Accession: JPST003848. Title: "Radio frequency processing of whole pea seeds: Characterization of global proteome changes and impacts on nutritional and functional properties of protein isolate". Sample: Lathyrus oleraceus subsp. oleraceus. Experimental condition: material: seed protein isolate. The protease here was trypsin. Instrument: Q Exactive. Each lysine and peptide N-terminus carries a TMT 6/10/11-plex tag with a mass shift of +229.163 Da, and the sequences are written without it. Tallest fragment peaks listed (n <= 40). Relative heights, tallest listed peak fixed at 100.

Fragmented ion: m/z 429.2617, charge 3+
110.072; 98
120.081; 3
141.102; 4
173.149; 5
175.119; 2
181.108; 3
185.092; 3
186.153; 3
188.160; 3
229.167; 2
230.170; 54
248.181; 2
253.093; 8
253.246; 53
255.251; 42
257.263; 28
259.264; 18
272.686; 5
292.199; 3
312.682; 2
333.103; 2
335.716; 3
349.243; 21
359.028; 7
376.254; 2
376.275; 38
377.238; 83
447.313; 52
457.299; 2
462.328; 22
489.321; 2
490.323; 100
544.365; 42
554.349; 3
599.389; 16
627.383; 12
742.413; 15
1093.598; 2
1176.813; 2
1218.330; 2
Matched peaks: 110.072 (immonium H) | 120.081 (immonium F) | 230.170 (whole tag) | 253.093 (int. HD) | 272.686 (y3++) | 349.243 (a1) | 376.275 (y1) | 377.238 (b1) | 447.313 (y2) | 462.328 (a2) | 490.323 (b2) | 544.365 (y3) | 599.389 (a3) | 627.383 (b3) | 742.413 (b4)
Proposed sequence: FLHDPAK
Estimated confidence: 99%
Mods: only the fixed ones
Theoretical neutral mass: 1284.7596 Da
Mass error: +2.8 ppm
Bond coverage: 6 of 6
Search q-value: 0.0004
From protein: Selenium-binding protein 2 (KIW84_052951, A0A9D5AFY2)
Protein's organism: Pisum sativum
Residues whose order the peaks leave open: none